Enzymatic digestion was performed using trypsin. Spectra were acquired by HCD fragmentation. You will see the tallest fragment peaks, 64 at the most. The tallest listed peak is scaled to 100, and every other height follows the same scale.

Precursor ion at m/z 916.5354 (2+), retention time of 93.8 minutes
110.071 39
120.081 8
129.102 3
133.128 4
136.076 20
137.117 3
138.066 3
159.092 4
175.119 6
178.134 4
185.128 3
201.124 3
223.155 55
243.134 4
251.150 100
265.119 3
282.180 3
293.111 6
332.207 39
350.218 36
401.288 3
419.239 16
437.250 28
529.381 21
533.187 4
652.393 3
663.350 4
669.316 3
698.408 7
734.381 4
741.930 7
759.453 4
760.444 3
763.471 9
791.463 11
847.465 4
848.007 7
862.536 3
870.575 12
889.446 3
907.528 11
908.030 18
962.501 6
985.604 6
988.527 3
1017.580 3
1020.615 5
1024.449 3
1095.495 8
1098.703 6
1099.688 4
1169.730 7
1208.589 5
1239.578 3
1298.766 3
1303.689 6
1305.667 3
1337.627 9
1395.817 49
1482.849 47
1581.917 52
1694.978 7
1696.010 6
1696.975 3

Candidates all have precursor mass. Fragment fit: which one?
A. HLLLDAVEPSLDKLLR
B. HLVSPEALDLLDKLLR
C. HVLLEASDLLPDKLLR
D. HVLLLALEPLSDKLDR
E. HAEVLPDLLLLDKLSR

B

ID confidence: high
Fragment ions: {"251.150": "b2", "223.155": "a2", "1581.917": "y14", "1395.817": "y12", "1482.849": "y13", "110.071": "imm. H", "332.207": "b3-H2O", "350.218": "b3", "437.250": "b4", "529.381": "y4", "908.030": "p-H2O++ isotope", "419.239": "b4-H2O", "870.575": "y7", "907.528": "p-H2O++", "791.463": "y14++", "698.408": "y12++", "848.007": "y15++", "741.930": "y13++", "1169.730": "y10", "1303.689": "b12", "985.604": "y8", "175.119": "y1", "962.501": "b9", "734.381": "b7", "847.465": "b8", "663.350": "b6", "185.128": "internal AL", "401.288": "y3", "1298.766": "y11"}